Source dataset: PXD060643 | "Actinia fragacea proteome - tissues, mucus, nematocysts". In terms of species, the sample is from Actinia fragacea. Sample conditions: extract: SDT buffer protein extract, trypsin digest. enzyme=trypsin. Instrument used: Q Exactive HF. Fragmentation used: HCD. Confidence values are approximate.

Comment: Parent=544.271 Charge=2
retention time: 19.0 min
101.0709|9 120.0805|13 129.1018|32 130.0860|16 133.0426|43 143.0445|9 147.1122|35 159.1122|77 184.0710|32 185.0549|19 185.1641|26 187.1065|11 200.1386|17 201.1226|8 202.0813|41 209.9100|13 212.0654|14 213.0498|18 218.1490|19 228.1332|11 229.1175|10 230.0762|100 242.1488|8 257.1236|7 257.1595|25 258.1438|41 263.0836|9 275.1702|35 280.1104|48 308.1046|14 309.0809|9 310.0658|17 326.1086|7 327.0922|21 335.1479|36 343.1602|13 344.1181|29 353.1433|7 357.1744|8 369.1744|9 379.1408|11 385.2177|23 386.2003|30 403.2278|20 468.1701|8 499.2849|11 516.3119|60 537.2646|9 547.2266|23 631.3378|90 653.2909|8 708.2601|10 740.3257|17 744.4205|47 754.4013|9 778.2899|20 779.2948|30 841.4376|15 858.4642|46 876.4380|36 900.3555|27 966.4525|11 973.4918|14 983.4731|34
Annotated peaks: y1 147.1122, y2 275.1702, y3 403.2278, y4 516.3119, y5 631.3378, y6 744.4205, y7 858.4642, y8 973.4918, b2 230.0762, b3 344.1181, y1-H2O 129.1018, y1-NH3 130.0860, y2-H2O 257.1595, y2-NH3 258.1438, y3-H2O 385.2177, y3-NH3 386.2003, y4-NH3 499.2849, y7-NH3 841.4376, b2-H2O 212.0654, b2-NH3 213.0498, b3-H2O 326.1086, b3-NH3 327.0922, a2 202.0813, internal NL-CO 200.1386, internal LD-CO 201.1226, internal NL 228.1332, internal LD 229.1175, internal LQ 242.1488, internal QQ 257.1236, internal DNL 343.1602, internal DLQ 357.1744, Imm-Q 101.0709
Assignment: NDNLDLQQK (secure)
Bond coverage: 8 of 8
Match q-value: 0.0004
Observed mass: 1086.527 Da